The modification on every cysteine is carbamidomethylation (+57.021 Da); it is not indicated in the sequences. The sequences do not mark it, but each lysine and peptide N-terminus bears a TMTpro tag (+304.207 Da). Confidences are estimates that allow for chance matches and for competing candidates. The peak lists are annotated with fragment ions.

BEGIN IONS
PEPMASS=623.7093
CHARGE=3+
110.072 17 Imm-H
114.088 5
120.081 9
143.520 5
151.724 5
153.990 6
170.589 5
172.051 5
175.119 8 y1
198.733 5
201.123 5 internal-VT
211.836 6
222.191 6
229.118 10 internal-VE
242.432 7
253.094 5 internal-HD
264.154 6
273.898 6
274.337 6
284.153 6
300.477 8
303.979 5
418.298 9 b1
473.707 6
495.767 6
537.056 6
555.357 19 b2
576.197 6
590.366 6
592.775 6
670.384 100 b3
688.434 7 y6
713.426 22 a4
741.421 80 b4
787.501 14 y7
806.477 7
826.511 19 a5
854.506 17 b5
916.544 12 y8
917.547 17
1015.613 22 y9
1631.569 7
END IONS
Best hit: LHDAIVEVVTSLLR [secure]
Molecular formula: C78[13C]7H146N20[15N]2O24 | Cleavages seen: 9 of 13 | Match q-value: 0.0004 | From protein: Dynamin-1-like protein (DNM1L, A0A9F3QTF0) | Protein positions: 505-518 | Species: Python bivittatus | Order not fixed by the main ion series: V9-L13

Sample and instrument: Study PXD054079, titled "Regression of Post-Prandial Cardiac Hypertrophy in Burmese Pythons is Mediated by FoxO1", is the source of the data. The specimen is from Python bivittatus. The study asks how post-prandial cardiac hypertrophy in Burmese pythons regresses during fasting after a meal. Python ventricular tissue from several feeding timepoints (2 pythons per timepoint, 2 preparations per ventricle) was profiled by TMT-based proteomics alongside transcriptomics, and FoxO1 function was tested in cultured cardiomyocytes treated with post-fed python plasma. The protease here was trypsin. Instrument | Q Exactive HF-X. These are deconvoluted peaks, so an ion of higher charge, the precursor included, can appear at its 1+ m/z.